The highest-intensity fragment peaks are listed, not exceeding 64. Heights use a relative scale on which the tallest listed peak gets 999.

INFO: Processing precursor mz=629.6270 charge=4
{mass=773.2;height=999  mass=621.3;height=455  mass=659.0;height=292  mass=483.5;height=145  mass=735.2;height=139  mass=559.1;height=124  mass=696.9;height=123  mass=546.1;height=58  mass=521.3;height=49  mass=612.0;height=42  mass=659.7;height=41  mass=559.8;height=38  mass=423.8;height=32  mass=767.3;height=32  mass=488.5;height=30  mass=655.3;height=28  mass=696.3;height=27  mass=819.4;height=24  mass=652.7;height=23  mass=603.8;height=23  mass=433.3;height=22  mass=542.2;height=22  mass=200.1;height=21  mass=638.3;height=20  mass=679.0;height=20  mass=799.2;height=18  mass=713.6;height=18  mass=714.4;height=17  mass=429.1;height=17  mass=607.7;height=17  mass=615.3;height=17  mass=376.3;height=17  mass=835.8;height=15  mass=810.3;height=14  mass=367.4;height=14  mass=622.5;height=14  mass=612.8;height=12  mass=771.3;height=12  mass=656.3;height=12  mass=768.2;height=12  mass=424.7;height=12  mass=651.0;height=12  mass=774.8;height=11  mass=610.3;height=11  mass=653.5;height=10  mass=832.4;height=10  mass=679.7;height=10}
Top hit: AQNDLIWNIK(+229.16)DELK(+229.16)K(+229.16), probability 99%
PTMs: a TMT 6/10/11-plex tag on K10, a TMT 6/10/11-plex tag on K14 and a TMT 6/10/11-plex tag on K15
Molecular formula: C106[13C]12H194N25[15N]3O31
Bonds covered: 9 of 14
Protein match: Poly [ADP-ribose] polymerase 1 (PARP1, P09874)
Observed mass: 2514.479 Da
Residues whose order the peaks leave open: A1-Q2, I9-D11, L13-K15
Peak annotations: 773.2 y13 3+, 621.3 y9 3+, 659.0 y10 3+, 735.2 y12 3+, 559.1 y8 3+, 696.9 y11 3+, 521.3 y7 3+, 423.8 y3 2+, 488.5 y4 2+, 655.3 b6, 542.2 b5, 200.1 b2, 656.3 b6 iso1

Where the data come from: The specimen is from Homo sapiens. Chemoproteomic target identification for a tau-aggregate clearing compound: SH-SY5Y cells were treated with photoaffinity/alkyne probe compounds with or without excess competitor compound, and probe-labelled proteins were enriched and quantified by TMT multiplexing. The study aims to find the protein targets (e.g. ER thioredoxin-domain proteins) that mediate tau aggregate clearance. Sample details: strain: SH-SY5Y; material: cell lysate; extract: streptavidin enrichment of probe-labelled proteins. The enzyme used for digestion was trypsin. Acquisition details: instrument Orbitrap Fusion Lumos, fragmentation CID. Low-resolution MS/MS; allow 0.5 m/z on fragment masses.